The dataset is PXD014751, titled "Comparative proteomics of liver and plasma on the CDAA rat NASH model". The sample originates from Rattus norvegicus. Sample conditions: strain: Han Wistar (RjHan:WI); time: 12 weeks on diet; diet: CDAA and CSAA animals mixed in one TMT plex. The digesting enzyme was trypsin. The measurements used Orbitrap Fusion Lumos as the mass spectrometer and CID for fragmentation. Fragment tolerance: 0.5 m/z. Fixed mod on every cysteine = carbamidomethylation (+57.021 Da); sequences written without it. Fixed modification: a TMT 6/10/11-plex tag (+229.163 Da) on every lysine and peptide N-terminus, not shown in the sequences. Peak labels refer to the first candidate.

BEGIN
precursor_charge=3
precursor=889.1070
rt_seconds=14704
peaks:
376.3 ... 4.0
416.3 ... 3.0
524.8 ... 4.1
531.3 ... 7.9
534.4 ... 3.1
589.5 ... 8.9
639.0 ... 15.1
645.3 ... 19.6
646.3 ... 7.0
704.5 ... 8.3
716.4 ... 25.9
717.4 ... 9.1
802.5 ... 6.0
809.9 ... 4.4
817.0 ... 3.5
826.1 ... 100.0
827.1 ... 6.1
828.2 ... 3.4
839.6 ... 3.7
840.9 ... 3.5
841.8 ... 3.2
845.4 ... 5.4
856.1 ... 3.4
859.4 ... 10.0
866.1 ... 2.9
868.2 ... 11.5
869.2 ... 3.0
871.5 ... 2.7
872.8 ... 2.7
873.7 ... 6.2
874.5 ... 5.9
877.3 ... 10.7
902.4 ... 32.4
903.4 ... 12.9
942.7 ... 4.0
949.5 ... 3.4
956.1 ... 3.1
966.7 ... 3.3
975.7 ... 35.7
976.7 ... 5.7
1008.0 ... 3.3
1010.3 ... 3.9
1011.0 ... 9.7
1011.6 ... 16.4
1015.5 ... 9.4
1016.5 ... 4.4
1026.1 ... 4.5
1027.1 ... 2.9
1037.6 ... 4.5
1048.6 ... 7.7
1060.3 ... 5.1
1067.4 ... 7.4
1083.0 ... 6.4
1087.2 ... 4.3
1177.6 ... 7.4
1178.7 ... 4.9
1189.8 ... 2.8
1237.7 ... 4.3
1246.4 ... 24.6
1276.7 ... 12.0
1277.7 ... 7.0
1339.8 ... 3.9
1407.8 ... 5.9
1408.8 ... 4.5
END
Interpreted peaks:
416.3	y3+ +QIR
531.3	y4+ +D
645.3	y5+ +N
716.4	y6+ +A
902.4	y7+ +W
1015.5	y8+ +I
802.5	b5+
949.5	b6+ +F
1048.6	b7+ +V
1177.6	b8+ +E
589.5	b8++
1276.7	b9+ +V
639.0	b9++
1407.8	b10+ +M
704.5	b10++
826.1	b12++ +NE
975.7	b14++ +IW
1011.0	b15++ +A
1246.4	b19++
646.3	y5+ iso1
717.4	y6+ iso1
903.4	y7+ iso1
1016.5	y8+ iso1
1178.7	b8+ iso1
1277.7	b9+ iso1
1408.8	b10+ iso1
Call: EVQSEFVEVMNEIWANDQIR [confident]
Modifications: only the fixed ones
Chemical formula: C114[13C]4H182N29[15N]O38S
Precursor neutral mass: 2664.299 Da